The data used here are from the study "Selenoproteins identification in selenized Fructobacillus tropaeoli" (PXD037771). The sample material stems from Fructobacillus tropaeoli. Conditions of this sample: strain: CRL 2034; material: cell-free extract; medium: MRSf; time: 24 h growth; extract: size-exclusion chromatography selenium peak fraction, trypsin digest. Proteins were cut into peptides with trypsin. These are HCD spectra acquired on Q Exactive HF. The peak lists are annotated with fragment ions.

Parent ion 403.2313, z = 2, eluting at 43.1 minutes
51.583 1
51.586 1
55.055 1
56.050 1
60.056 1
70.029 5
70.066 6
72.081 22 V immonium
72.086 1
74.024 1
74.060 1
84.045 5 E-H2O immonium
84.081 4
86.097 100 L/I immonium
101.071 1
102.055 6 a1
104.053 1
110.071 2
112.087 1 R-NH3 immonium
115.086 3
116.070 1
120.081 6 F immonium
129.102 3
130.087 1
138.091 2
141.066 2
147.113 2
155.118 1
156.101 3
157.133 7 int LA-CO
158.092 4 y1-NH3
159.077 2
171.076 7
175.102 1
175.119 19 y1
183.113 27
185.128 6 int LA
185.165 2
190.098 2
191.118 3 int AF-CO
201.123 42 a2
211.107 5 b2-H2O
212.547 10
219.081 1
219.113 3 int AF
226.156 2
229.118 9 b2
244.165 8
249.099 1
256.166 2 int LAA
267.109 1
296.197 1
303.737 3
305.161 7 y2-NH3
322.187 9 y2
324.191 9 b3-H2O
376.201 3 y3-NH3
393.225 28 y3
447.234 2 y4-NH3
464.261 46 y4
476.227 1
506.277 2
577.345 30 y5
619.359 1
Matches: {"EVLAAFR": "99%"}
Modified residues: none
Molecular formula: C37H60N10O10
Precursor error: -1.7 ppm
Matched intensity: 75%